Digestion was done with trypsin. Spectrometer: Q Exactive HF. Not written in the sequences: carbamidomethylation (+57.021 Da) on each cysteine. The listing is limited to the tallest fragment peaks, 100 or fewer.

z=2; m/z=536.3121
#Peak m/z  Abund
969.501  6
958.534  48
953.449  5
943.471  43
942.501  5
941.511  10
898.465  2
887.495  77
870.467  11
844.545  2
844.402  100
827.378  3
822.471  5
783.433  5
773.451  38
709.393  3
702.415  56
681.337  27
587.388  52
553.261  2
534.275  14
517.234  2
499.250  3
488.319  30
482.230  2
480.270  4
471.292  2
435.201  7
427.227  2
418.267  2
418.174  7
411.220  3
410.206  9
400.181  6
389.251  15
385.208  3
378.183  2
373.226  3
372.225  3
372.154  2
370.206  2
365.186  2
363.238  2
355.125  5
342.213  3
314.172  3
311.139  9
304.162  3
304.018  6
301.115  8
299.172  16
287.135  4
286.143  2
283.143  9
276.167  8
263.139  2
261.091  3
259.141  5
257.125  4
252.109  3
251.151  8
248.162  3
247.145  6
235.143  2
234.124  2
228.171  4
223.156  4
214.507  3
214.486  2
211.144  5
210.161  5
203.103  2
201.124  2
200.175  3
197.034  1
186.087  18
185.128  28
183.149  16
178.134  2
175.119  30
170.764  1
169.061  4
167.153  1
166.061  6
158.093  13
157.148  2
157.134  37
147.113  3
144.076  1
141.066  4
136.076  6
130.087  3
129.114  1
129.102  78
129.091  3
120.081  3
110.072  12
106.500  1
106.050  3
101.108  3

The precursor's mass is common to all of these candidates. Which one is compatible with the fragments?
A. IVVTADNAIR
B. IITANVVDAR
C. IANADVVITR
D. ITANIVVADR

C fits best. How many b and y ions does each candidate match? 2 for A, 2 for B, 12 for C and 2 for D.

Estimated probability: 99%
Peak annotations: imm(R) = 129.114 | a2 = 157.134 | y1-NH3 = 158.093 | y1 = 175.119 | b2 = 185.128 | int AN = 186.087 | int ANA = 257.125 | y2-NH3 = 259.141 | y2 = 276.167 | b3 = 299.172 | int NAD = 301.115 | int DVV = 314.172 | a4 = 342.213 | b4 = 370.206 | int ANAD = 372.154 | y3-NH3 = 372.225 | int ADVV = 385.208 | y3 = 389.251 | int NADV = 400.181 | y4-NH3 = 471.292 | y4 = 488.319 | y5 = 587.388 | y6 = 702.415 | y7 = 773.451 | y8-NH3 = 870.467 | y8 = 887.495 | y9-NH3 = 941.511 | y9 = 958.534
Another precursor seems to contribute: KVYFVMER, charge 2, m/z 536.29; its peaks: b2 = 228.171 | y2 = 304.162 | y3 = 435.201 | y5 = 681.337 | y6 = 844.402 | y7 = 943.471